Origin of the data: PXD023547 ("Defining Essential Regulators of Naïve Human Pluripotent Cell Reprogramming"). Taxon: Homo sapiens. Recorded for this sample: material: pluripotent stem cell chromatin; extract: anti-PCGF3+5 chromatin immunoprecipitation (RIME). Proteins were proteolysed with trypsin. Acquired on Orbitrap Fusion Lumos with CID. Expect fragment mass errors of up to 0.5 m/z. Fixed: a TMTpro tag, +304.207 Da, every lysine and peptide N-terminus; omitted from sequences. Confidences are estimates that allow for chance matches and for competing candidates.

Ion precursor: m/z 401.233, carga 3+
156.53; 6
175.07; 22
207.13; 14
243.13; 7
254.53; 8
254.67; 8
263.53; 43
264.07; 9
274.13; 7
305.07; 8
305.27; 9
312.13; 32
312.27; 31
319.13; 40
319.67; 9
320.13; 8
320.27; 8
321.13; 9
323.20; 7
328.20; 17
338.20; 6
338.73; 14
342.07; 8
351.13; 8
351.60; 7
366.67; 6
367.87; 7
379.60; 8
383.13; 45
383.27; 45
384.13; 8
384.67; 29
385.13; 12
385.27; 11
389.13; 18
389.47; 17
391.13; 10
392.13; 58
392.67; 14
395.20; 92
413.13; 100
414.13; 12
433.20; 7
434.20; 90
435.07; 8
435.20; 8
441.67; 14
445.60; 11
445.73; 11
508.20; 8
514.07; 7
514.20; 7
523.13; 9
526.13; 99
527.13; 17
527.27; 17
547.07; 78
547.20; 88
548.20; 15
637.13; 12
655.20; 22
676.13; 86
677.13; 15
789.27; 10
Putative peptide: EIELTHR (very high, 99%)
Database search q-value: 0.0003
From protein: U4/U6 small nuclear ribonucleoprotein Prp3 (PRPF3, O43395)
Organism: Homo sapiens
Order not shown by the fragments: none
Peak labels:
156.53; 6 = y2 2+
175.07; 22 = y1
207.13; 14 = y3 2+
243.13; 7 = unknown
254.53; 8 = y4-H2O 2+
254.67; 8 = unknown
263.53; 43 = y4 2+
264.07; 9 = unknown
274.13; 7 = unknown
305.07; 8 = unknown
305.27; 9 = unknown
312.13; 32 = y2
312.27; 31 = unknown
319.13; 40 = unknown
319.67; 9 = unknown
320.13; 8 = unknown
320.27; 8 = unknown
321.13; 9 = unknown
323.20; 7 = unknown
328.20; 17 = y5 2+
338.20; 6 = unknown
338.73; 14 = unknown
342.07; 8 = unknown
351.13; 8 = unknown
351.60; 7 = unknown
366.67; 6 = unknown
367.87; 7 = unknown
379.60; 8 = unknown
383.13; 45 = unknown
383.27; 45 = unknown
384.13; 8 = unknown
384.67; 29 = y6 2+
385.13; 12 = unknown
385.27; 11 = unknown
389.13; 18 = unknown
389.47; 17 = unknown
391.13; 10 = unknown
392.13; 58 = unknown
392.67; 14 = unknown
395.20; 92 = unknown
413.13; 100 = y3
414.13; 12 = y3 iso1
433.20; 7 = unknown
434.20; 90 = b1
435.07; 8 = b1 iso1
435.20; 8 = unknown
441.67; 14 = unknown
445.60; 11 = b5 2+
445.73; 11 = unknown
508.20; 8 = unknown
514.07; 7 = unknown
514.20; 7 = b6 2+
523.13; 9 = unknown
526.13; 99 = y4
527.13; 17 = y4 iso1
527.27; 17 = unknown
547.07; 78 = unknown
547.20; 88 = b2
548.20; 15 = b2 iso1
637.13; 12 = unknown
655.20; 22 = y5
676.13; 86 = b3
677.13; 15 = b3 iso1
789.27; 10 = b4